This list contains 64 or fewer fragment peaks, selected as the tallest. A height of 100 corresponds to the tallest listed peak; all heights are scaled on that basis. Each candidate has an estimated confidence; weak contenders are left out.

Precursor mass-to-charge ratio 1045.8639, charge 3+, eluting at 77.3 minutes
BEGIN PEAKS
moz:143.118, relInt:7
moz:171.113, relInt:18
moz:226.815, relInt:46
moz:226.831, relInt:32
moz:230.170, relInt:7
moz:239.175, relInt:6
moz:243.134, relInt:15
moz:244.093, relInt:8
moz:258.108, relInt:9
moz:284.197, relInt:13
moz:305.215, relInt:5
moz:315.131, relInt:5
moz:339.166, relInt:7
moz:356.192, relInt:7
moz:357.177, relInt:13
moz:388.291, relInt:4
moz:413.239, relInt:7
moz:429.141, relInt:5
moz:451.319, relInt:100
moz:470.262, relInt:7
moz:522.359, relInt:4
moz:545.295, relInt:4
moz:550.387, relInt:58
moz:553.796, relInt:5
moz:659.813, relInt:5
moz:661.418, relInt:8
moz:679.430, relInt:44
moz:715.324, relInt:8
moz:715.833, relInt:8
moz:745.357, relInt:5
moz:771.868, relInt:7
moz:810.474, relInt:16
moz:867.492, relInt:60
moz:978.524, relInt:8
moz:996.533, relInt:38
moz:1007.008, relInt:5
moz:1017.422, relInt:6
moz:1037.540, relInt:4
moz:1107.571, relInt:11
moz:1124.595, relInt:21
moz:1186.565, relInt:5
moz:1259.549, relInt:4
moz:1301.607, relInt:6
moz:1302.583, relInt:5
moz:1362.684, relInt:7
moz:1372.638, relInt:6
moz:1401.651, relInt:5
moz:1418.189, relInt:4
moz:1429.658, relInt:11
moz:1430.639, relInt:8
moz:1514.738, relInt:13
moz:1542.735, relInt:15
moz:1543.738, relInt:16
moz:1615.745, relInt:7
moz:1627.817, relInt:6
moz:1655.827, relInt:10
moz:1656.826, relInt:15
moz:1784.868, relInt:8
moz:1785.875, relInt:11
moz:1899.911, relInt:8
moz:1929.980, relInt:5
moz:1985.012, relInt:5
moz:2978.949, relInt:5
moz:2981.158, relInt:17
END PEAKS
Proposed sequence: AVIESENSAERDQLLENLQEGMEVK(tmtpro)
P(correct): 99%
Mods: a TMTpro tag on K25
Error: -0.9 ppm
Share of listed intensity explained: 73%
Bond coverage: 16 of 24
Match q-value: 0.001
Order not fixed by the main ion series: A1-V2, S5-R11, N17-L18
Peak annotations: 451.319 = y1, 550.387 = y2, 679.430 = y3, 810.474 = y4, 867.492 = y5, 996.533 = y6, 1124.595 = y7, 171.113 = b2, 284.197 = b3, 413.239 = b4, 1186.565 = b11, 1301.607 = b12, 1429.658 = b13, 715.324 = b13++, 1542.735 = b14, 771.868 = b14++, 1655.827 = b15, 1784.868 = b16, 661.418 = y3-H2O, 978.524 = y6-H2O, 1107.571 = y7-NH3, 553.796 = y7-H2O++, 1418.189 = y22-NH3++, 143.118 = a2, 1401.651 = a13, 1514.738 = a14, 1627.817 = a15, 243.134 = IE internal, 244.093 = EN internal, 258.108 = QE internal, 315.131 = QEG internal, 356.192 = NLQ internal, 357.177 = DQL internal, 470.262 = DQLL internal, 305.215 = whole tag, 1543.738 = b14 M+1, 1656.826 = b15 M+1, 1785.875 = b16 M+1

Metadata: Peptides were generated by digestion with trypsin. MS instrument: Orbitrap Fusion Lumos.